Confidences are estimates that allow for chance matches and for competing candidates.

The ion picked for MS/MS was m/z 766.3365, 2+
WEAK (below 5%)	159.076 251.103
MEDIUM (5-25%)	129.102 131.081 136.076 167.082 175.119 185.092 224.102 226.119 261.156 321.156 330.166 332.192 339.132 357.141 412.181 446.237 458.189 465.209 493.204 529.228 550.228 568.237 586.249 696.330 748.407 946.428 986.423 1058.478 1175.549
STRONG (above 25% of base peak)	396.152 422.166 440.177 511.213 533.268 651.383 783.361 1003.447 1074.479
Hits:
#1 (pyro)-QSGTTAGYSYSNANK (confidence 0.99)
Modified residues: cyclisation to pyroglutamate on the N-terminus
Molecular formula: C64H94N18O26
Error: -0.1 ppm
Bonds covered: 10 of 14
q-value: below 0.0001
Residues whose order the peaks leave open: Q1-T4, N14-K15
Peak labels: 1003.447: y9; 440.177: b5-H2O; 783.361: y7; 1074.479: y10; 511.213: b6-H2O; 533.268: y5; 339.132: b4-H2O; 261.156: y2; 586.249: b7; 696.330: y6; 946.428: y8; 129.102: y1-H2O; 131.081: GT-CO internal; 136.076: immonium Y; 332.192: y3; 446.237: y4; 568.237: b7-H2O; 1175.549: y11; 458.189: b5; 465.209: y8-NH3(2+); 357.141: b4; 986.423: y9-NH3; 529.228: b6; 251.103: YS internal; 159.076: GT internal

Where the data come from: Source organism: Solanum lycopersicum. The sample: strain: Micro-Tom; material: stamens from 10 mm floral buds. Digest: trypsin. MS used: Q Exactive.